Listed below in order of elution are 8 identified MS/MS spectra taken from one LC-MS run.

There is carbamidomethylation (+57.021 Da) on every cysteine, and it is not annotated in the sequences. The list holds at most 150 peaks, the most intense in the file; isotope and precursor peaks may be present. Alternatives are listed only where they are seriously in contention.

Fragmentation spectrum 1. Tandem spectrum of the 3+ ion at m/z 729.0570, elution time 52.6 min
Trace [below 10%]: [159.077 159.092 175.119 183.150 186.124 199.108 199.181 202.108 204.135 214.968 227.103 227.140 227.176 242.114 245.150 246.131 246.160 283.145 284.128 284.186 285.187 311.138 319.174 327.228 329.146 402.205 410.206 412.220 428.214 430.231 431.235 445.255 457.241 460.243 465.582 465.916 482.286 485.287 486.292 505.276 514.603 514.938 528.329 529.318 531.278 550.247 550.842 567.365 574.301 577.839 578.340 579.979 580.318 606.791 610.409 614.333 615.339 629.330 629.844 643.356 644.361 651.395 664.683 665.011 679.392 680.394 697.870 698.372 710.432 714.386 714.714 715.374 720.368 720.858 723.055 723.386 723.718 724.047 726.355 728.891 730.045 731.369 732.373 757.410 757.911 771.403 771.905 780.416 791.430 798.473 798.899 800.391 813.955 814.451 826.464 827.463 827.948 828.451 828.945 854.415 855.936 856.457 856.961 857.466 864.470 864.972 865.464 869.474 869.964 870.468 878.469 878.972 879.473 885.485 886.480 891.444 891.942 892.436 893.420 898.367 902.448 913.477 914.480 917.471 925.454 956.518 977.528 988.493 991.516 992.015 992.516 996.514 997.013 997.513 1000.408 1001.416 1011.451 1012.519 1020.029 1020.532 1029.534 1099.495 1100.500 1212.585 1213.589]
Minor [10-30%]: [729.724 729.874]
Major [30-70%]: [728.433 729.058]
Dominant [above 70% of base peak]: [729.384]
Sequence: RRLEQGFLGAEHFLTPEGK
Est. probability: 90%
Modifications: none; Elemental formula: C98H153N29O28; Calculated mass: 2184.1440 Da
Peak assignments:
186.124	y2-H2O
204.135	y2
412.220	y4-H2O
428.214	int(LEQG)
430.231	y4
431.235	y4 M+1
531.278	y5
697.870	b12²⁺
698.372	b12²⁺ M+1
723.055	prec-H2O³⁺
723.386	prec-H2O³⁺ M+1
723.718	prec-H2O³⁺ M+2
724.047	prec-H2O³⁺ M+3
729.058	prec³⁺
771.403	b13²⁺
771.905	b13²⁺ M+1
791.430	y7
827.948	b14²⁺
828.451	b14²⁺ M+1
828.945	b14²⁺ M+2
869.474	b7-H2O
869.964	b15-NH3²⁺
870.468	b15-NH3²⁺ M+1
878.469	b15²⁺
878.972	b15²⁺ M+1
879.473	b15²⁺ M+2
991.516	b17²⁺
992.015	b17²⁺ M+1
992.516	b17²⁺ M+2
1020.029	b18²⁺
1020.532	b18²⁺ M+1

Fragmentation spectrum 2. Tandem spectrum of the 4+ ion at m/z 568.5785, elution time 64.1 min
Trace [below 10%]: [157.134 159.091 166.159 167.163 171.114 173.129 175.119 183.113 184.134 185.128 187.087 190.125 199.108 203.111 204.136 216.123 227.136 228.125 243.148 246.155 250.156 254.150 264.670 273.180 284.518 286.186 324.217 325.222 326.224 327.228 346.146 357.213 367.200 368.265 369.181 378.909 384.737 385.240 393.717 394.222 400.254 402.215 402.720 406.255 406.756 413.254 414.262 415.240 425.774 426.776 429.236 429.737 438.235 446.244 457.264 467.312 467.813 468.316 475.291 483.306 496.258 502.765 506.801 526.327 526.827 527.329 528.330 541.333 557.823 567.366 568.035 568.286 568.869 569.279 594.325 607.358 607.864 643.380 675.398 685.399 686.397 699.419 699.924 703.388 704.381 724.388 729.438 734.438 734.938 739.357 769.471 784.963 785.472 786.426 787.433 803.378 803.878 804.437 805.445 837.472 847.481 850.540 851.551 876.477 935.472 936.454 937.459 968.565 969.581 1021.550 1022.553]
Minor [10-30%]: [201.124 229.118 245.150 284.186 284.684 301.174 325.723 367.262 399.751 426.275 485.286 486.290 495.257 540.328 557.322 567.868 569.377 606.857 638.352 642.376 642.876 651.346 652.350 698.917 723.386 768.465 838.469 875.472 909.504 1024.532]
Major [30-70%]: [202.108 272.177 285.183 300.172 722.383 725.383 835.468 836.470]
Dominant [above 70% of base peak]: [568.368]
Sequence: RALAAGYTALAVTVDTPVLGRR
Est. probability: 99%
Modifications: none; Elemental formula: C100H171N31O29; Calculated mass: 2270.2859 Da
Peak assignments:
175.119	y1
393.717	b8-H2O²⁺
394.222	b8-H2O²⁺ M+1
399.751	y7²⁺
400.254	y7²⁺ M+1
402.720	b8²⁺
429.236	b9-H2O²⁺
429.737	b9-H2O²⁺ M+1
457.264	y8²⁺
483.306	b5
506.801	y9²⁺
540.328	b6
541.333	b6 M+1
557.322	y10²⁺
557.823	y10²⁺ M+1
606.857	y11²⁺
607.358	y11²⁺ M+1
607.864	y11²⁺ M+2
642.376	y12²⁺
642.876	y12²⁺ M+1
643.380	y12²⁺ M+2
675.398	a7
698.917	y13²⁺
699.419	y13²⁺ M+1
699.924	y13²⁺ M+2
703.388	b7
734.438	y14²⁺
734.938	y14²⁺ M+1
784.963	y15²⁺
786.426	b8-H2O
787.433	b8-H2O M+1
804.437	b8
805.445	b8 M+1
847.481	a9
875.472	b9
876.477	b9 M+1

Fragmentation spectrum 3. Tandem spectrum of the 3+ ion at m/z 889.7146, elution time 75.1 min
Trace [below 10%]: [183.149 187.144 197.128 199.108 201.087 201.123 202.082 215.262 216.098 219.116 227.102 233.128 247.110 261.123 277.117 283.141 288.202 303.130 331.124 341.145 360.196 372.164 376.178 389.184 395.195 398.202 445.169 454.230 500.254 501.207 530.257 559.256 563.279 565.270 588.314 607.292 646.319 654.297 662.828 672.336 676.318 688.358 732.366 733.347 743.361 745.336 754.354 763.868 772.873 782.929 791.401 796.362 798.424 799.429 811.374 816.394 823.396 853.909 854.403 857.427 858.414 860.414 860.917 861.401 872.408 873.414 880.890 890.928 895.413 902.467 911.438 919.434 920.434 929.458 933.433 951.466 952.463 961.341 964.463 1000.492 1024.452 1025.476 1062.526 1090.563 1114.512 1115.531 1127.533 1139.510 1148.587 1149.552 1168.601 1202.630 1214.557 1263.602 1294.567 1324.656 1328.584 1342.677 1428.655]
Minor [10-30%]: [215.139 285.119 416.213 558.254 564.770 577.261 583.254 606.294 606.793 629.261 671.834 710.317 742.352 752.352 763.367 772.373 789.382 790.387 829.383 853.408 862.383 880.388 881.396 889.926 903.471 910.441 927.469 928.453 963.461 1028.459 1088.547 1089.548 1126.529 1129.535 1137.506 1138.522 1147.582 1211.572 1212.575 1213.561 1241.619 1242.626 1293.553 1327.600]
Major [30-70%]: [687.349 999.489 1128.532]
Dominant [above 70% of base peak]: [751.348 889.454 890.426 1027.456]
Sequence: LTGDM(ox)DQDSFGGDTPYQIM(ox)FGPDK
Est. probability: 90%
Modifications: oxidation on M5 and oxidation on M19; Elemental formula: C114H167N27O43S2; Calculated mass: 2666.1152 Da
Peak assignments:
187.144	a2
197.128	b2-H2O
215.139	b2
398.202	y4-H2O
416.213	y4
563.279	y5
606.294	y10²⁺
606.793	y10²⁺ M+1
607.292	y10²⁺ M+2
646.319	y6-CH4SO
710.317	y6
823.396	y7
933.433	y8-H2O
951.466	y8
952.463	y8 M+1
961.341	b9-H2O
1114.512	y9
1147.582	y10-CH4SO
1148.587	y10-CH4SO M+1
1211.572	y10
1212.575	y10 M+1
Probably co-isolated: AYHEQLSVAEITNSVFEPAGMM(ox)TK (3+), giving b3 372.164, y3 395.195, b4 501.207, y5 583.254, y6 654.297, b6 742.352, y7 751.348, b7 829.383, y8 880.388, b8 928.453, b9 999.489, y9 1027.456, y10 1126.529, b10 1128.532, y11 1213.561, b11 1241.619, y12 1327.600, y13 1428.655

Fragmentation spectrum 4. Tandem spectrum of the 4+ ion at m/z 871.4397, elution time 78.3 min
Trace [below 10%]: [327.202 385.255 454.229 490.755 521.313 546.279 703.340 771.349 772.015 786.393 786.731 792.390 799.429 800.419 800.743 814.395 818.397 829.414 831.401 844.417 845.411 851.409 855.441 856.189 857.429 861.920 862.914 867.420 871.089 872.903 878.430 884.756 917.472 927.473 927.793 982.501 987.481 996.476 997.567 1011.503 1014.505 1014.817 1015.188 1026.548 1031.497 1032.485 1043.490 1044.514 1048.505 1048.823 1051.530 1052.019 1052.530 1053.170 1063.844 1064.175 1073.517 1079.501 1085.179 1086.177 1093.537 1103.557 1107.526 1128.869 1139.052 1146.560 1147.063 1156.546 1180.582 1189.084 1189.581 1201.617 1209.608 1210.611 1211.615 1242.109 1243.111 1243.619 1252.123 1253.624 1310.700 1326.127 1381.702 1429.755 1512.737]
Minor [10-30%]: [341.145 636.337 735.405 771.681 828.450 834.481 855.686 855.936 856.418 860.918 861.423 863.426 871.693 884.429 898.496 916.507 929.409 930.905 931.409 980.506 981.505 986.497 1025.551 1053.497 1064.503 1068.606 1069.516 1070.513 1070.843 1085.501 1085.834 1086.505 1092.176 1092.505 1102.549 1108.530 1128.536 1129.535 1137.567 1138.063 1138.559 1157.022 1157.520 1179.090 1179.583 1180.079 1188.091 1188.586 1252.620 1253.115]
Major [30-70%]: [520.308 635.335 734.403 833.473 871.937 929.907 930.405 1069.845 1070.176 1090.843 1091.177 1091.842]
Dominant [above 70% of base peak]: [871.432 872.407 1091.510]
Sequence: VINDNFGIKEALM(ox)TTVHAMTATQM(ox)VVDGTSKK
Est. probability: 99%
Modifications: oxidation on M13 and oxidation on M24; Elemental formula: C148H248N40O50S3; Calculated mass: 3481.7255 Da
Peak assignments:
327.202	b3
490.755	y9²⁺
520.308	y5
521.313	y5 M+1
546.279	y10-NH3²⁺
635.335	y6
636.337	y6 M+1
703.340	b6
734.403	y7
735.405	y7 M+1
792.390	y15²⁺
818.397	y30⁴⁺
833.473	y8
834.481	y8 M+1
855.441	b8-H2O
856.418	b8-NH3
857.429	b8-NH3 M+1
860.918	y16²⁺
861.423	y16²⁺ M+1
861.920	y16²⁺ M+2
871.432	prec⁴⁺
916.507	y9-CH4SO
927.473	y26³⁺
980.506	y9
981.505	y9 M+1
982.501	y9 M+2
1011.503	y19²⁺
1014.505	y28³⁺
1051.530	b19²⁺
1093.537	b20-NH3²⁺
1137.567	b21²⁺
1138.063	b21²⁺ M+1
1138.559	b21²⁺ M+2
1139.052	b21²⁺ M+3
1179.090	b22-H2O²⁺
1179.583	b22-H2O²⁺ M+1
1180.079	b22-H2O²⁺ M+2
1180.582	b22-H2O²⁺ M+3
1188.091	b22²⁺
1188.586	b22²⁺ M+1
1189.084	b22²⁺ M+2
1189.581	b22²⁺ M+3
1201.617	b11
1209.608	y11
1210.611	y11 M+1
1211.615	y11 M+2
1252.123	b23²⁺
1252.620	b23²⁺ M+1
1253.115	b23²⁺ M+2
1253.624	b23²⁺ M+3
1381.702	y13
1512.737	y14

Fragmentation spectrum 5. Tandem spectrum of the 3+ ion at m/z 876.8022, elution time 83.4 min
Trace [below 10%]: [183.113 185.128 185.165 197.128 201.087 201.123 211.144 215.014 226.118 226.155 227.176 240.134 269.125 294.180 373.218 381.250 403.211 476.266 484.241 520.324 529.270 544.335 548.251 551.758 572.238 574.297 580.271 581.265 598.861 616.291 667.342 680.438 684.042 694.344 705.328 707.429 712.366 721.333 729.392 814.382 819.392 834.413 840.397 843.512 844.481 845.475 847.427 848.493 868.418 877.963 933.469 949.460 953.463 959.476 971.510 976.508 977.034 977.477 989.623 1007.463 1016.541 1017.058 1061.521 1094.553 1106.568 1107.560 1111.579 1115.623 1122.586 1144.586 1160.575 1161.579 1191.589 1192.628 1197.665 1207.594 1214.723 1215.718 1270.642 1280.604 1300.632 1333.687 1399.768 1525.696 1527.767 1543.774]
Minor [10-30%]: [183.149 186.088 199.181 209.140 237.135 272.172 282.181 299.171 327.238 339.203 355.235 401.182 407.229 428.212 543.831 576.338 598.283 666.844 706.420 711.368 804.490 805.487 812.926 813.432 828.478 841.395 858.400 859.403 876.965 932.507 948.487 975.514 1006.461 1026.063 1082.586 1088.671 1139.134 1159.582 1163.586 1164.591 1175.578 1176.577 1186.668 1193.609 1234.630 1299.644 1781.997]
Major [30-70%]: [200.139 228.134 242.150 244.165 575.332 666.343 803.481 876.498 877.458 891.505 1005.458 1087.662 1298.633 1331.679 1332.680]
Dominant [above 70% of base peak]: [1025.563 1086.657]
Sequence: NLAETSIELNGSGQQPIAVSVLYPK
Est. probability: 99%
Modifications: none; Elemental formula: C116H190N30O39; Calculated mass: 2627.3806 Da
Peak assignments:
200.139	a2
226.155	y2-H2O
228.134	b2
244.165	y2
282.181	int(PIA)
299.171	b3
339.203	int(QPI)
381.250	int(PIAV)
407.229	y3
428.212	b4
529.270	b5
543.831	y10²⁺
544.335	y10²⁺ M+1
598.283	b6-H2O
598.861	y11-H2O²⁺
616.291	b6
706.420	y6
707.429	y6 M+1
711.368	b7-H2O
712.366	b7-H2O M+1
729.392	b7
805.487	y7
840.397	b8-H2O
841.395	b8-NH3
971.510	b9
989.623	y9
1086.657	y10
1087.662	y10 M+1
1088.671	y10 M+2
1192.628	y23-NH3²⁺
1197.665	y11-NH3
1214.723	y11
1215.718	y11 M+1
1399.768	y13
1525.696	b15-NH3

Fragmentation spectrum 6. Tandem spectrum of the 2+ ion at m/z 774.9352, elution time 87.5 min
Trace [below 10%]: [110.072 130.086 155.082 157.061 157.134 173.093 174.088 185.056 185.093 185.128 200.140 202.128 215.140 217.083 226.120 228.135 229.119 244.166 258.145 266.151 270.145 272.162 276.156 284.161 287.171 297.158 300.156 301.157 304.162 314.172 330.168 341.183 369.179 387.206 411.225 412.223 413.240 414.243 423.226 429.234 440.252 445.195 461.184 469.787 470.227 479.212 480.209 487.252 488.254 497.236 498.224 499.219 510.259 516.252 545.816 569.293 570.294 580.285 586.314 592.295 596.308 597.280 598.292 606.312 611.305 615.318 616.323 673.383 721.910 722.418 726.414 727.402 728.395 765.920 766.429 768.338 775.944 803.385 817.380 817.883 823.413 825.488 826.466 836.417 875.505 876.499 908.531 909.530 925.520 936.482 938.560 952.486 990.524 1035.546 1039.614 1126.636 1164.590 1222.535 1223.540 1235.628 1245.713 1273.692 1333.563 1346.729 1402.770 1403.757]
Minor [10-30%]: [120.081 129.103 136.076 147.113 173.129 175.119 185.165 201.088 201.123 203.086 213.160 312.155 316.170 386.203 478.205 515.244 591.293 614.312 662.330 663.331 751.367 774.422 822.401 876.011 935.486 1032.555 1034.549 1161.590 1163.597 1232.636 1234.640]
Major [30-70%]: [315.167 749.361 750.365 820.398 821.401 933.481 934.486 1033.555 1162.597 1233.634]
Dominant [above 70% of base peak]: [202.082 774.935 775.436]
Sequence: RDILVEVLTSFEK
Est. probability: 99%
Modifications: none; Elemental formula: C70H117N17O22; Calculated mass: 1547.8559 Da
Peak assignments:
120.081	imm(F)
129.103	y1-H2O
130.086	y1-NH3
147.113	y1
258.145	y2-H2O
276.156	y2
413.240	b7²⁺
423.226	y3
469.787	b8²⁺
510.259	y4
611.305	y5
726.414	b6
765.920	prec-H2O²⁺
766.429	prec-NH3²⁺
774.935	prec²⁺
775.436	prec²⁺ M+1
775.944	prec²⁺ M+2
825.488	b7
934.486	y8-H2O
935.486	y8-H2O M+1
936.482	y8-H2O M+2
938.560	b8
952.486	y8
1033.555	y9-H2O
1034.549	y9-H2O M+1
1035.546	y9-H2O M+2
1039.614	b9
1126.636	b10
1402.770	b12

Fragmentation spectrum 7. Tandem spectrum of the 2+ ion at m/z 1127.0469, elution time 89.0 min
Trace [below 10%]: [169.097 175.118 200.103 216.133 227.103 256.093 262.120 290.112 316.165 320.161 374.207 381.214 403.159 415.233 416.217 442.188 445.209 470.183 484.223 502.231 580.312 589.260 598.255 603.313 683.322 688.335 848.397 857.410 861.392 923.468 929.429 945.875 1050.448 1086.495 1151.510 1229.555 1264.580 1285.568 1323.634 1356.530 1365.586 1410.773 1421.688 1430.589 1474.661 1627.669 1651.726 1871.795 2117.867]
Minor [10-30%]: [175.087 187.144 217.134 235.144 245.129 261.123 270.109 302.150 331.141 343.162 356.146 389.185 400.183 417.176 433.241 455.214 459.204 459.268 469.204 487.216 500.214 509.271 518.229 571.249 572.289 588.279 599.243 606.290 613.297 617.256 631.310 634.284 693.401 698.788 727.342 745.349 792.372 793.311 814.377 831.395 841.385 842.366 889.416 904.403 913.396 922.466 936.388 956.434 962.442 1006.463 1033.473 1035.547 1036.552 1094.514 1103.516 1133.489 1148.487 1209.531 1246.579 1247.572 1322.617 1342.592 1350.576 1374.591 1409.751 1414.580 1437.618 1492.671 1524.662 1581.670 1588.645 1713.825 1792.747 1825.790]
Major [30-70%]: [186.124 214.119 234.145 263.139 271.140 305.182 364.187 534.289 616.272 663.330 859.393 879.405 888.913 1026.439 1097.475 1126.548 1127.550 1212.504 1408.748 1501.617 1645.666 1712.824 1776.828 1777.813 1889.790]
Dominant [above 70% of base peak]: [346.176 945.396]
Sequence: YVTIPEEVLDM(ox)VQEEDLSK
Est. probability: 90%
Modifications: oxidation on M11; Elemental formula: C98H157N21O37S; Calculated mass: 2252.0770 Da
Peak assignments:
216.133	y2-H2O
234.145	y2
235.144	a2
245.129	b2-H2O
263.139	b2
346.176	b3-H2O
364.187	b3
848.397	y7
888.913	y15²⁺
889.416	y15²⁺ M+1
1094.514	y9
1209.531	y10
1322.617	y11
1421.688	y12
1712.824	y15-CH4SO
1713.825	y15-CH4SO M+1
1776.828	y15

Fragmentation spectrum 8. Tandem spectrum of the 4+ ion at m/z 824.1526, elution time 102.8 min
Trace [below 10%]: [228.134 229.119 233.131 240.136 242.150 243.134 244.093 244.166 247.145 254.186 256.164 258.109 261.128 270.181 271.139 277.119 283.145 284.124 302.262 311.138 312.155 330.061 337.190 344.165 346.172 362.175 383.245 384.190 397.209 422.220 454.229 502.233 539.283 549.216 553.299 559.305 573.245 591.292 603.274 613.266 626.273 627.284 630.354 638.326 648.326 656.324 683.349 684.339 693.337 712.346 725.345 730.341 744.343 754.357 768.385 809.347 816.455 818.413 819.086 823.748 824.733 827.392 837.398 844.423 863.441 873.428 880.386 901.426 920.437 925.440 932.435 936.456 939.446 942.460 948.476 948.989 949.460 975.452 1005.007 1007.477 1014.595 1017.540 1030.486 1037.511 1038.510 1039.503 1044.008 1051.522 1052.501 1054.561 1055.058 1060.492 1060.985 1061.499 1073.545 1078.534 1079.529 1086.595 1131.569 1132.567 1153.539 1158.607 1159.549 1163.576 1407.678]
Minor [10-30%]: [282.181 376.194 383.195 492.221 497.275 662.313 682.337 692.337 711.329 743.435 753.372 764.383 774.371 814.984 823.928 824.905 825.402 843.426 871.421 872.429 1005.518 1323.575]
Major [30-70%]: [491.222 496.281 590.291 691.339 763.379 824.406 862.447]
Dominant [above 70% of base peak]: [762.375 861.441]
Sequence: VDPAIGEAGDIDTSLAM(ox)LTFENGVVATVDNSR
Est. probability: 99%
Modifications: oxidation on M17; Elemental formula: C139H225N37O53S; Calculated mass: 3292.5769 Da
Peak assignments:
229.119	int(DI)
233.131	int(M(ox)L-CO)
242.150	int(AIG)
244.093	int(EN)
256.164	int(GVV)
258.109	int(GEA)
261.128	int(M(ox)L)
270.181	int(VVA)
271.139	int(NGV)
277.119	int(FE)
282.181	int(PAI)
284.124	int(DPA)
312.155	b3
344.165	int(M(ox)LT-H2O)
346.172	y6²⁺
362.175	int(M(ox)LT)
376.194	y3
383.195	b4
397.209	int(DPAI)
422.220	y8-H2O²⁺
491.222	y4
492.221	y4 M+1
496.281	b5
539.283	int(PAIGEA)
553.299	b6
590.291	y5
591.292	y5 M+1
682.337	b7
691.339	y6
692.337	y6 M+1
693.337	y6 M+2
753.372	b8
762.375	y7
763.379	y7 M+1
764.383	y7 M+2
843.426	y8-H2O
844.423	y8-H2O M+1
861.441	y8
862.447	y8 M+1
920.437	y17²⁺
925.440	b10
1017.540	y10
1038.510	b11
1131.569	y11
1132.567	y11 M+1
1153.539	b12
1407.678	y13

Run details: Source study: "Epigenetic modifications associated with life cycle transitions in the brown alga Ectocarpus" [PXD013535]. Origin (species): Ectocarpus siliculosus. Conditions of this sample: strain: Ec32; material: histones from isolated nuclei; extract: acid-extracted histones, SDS-PAGE gel band, protease digest. Digestion protease: trypsin. Spectra were acquired by HCD fragmentation; the instrument was Q Exactive HF-X.